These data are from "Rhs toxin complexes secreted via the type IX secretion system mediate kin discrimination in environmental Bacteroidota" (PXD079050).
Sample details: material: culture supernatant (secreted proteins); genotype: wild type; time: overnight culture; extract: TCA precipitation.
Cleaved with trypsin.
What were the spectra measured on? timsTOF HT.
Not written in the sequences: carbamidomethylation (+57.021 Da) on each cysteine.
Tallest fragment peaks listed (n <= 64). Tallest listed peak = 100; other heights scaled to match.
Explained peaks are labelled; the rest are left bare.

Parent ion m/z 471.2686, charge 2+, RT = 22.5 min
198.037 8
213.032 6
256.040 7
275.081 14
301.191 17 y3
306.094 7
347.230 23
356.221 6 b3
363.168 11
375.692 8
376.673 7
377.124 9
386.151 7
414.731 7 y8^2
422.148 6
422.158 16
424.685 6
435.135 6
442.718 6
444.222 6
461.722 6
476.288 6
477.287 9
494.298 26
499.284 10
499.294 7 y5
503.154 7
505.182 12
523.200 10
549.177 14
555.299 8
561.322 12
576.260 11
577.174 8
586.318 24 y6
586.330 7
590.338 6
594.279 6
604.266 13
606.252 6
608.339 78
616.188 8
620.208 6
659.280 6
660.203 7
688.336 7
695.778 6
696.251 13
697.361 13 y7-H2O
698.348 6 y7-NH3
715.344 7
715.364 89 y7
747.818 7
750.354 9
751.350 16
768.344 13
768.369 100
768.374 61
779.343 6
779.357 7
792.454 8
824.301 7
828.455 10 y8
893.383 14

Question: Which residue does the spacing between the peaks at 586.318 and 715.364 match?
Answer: Delta = 129.046; match: glutamate (E) (residue mass 129.043).

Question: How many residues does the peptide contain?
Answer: Peptide length = 9 residues.

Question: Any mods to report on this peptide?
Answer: No.

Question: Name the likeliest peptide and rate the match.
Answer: LIESPTPGK
Est. probability: 99%
Other candidates: n/a

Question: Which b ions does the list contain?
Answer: b3.

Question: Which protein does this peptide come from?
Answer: Streptolysin O (D1631_01235, A0A3M7TEM6), residues 138 to 146; number of other genes with the same peptide: 1.

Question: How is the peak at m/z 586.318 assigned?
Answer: m/z 586.318 is assigned as y6, that is, the last 6 residues (SPTPGK), charge 1+.